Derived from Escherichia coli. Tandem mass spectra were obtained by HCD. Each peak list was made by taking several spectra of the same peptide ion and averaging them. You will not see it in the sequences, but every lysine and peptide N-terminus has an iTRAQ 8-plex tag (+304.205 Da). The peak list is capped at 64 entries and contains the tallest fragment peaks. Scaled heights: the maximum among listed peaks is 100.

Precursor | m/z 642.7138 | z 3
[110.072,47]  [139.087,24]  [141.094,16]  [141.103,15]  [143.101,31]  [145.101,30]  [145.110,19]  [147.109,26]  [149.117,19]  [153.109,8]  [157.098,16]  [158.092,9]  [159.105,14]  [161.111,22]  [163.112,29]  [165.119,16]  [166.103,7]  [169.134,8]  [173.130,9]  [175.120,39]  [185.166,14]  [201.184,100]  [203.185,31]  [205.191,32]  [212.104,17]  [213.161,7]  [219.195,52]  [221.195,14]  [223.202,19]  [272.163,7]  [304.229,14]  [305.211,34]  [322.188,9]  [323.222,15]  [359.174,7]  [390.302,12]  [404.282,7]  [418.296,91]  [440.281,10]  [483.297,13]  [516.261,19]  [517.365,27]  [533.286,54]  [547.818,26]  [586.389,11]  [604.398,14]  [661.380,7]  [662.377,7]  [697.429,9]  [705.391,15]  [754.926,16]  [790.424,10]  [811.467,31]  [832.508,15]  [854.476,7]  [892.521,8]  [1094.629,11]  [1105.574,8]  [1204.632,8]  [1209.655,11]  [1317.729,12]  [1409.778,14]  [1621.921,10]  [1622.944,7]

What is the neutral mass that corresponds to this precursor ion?
It comes to 1925.120 Da, via (m/z − 1.00728) × 3.

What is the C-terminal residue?
Arginine, R.

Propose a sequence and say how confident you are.
- LVSIDEKPNFR, probability 0.99

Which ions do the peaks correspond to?
  158.092 y1-NH3
  175.120 y1
  305.211 whole tag
  322.188 y2
  359.174 int(PNF)
  390.302 a1
  418.296 b1
  483.297 y5++
  516.261 y4-NH3
  517.365 b2
  533.286 y4
  547.818 y6++
  586.389 b3-H2O
  604.398 b3
  697.429 b7++
  705.391 y9++
  754.926 y10++
  832.508 b5
  1094.629 y6
  1209.655 y7
  1409.778 y9